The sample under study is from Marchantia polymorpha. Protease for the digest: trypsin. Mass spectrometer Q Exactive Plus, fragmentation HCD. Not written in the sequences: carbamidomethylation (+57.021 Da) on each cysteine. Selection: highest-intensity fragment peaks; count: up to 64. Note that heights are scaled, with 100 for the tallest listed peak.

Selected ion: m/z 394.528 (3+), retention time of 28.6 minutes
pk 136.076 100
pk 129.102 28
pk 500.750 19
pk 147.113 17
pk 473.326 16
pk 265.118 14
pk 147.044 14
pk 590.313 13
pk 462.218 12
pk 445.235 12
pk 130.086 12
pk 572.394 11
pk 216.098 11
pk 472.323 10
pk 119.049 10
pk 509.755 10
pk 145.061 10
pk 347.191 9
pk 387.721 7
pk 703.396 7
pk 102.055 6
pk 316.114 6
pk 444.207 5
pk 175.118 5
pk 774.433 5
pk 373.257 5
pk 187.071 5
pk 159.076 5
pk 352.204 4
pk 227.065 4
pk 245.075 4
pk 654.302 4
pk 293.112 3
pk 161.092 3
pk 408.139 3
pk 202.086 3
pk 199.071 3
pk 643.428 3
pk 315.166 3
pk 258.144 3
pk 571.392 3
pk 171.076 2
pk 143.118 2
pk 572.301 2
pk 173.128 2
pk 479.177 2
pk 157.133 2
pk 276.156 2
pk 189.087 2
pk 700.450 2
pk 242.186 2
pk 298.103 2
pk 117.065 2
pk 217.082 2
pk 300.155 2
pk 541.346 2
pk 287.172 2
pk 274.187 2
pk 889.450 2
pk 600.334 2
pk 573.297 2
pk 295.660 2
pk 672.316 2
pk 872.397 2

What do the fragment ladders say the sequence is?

The precursor at m/z 394.528, charge 3+, has a neutral mass of 1180.562 Da.

y series, read from the C-terminus, beginning at water plus a proton (19.018):
y1 147.113: +128.095 = K
y2 276.156: +129.043 = E
y3 347.191: +71.035 = A
y4 462.218: +115.027 = D
y5 590.313: +128.095 = K
y6 703.396: +113.083 = L/I
y7 774.433: +71.037 = A
Interval from the last y ion to the full peptide (MH+): 407.14 = residues left unassigned

Beginning at a proton (1.007), read the b ions from the N-terminus:
b2 293.112: +292.105 = a gap (could be E + Y, in either order)
b3 408.139: +115.027 = D
b4 479.177: +71.038 = A

Combined: [292.105]DALKDAEK. These steps give only the mass of each gap. Read L as L or I.

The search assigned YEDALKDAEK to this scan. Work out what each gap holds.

- YE: calculated 292.106, observed 292.105
The whole peptide comes to 1180.561 Da, against 1180.562 measured.

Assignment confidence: 0.99
Peak identities:
147.11 y1
276.16 y2
347.19 y3
462.22 y4
590.31 y5
295.66 y5 2+
703.40 y6
352.20 y6 2+
774.43 y7
387.72 y7 2+
445.24 y8 2+
509.76 y9 2+
293.11 b2
408.14 b3
479.18 b4
129.10 y1-H2O
130.09 y1-NH3
258.14 y2-H2O
444.21 y4-H2O
572.30 y5-H2O
500.75 y9-H2O 2+
265.12 a2
159.08 int. DA-CO
187.07 int. DA
217.08 int. ED-CO
227.07 int. ED-H2O
242.19 int. LK
245.08 int. ED
298.10 int. EDA-H2O
300.16 int. DAL
315.17 int. KDA
316.11 int. EDA
102.06 immonium E
136.08 immonium Y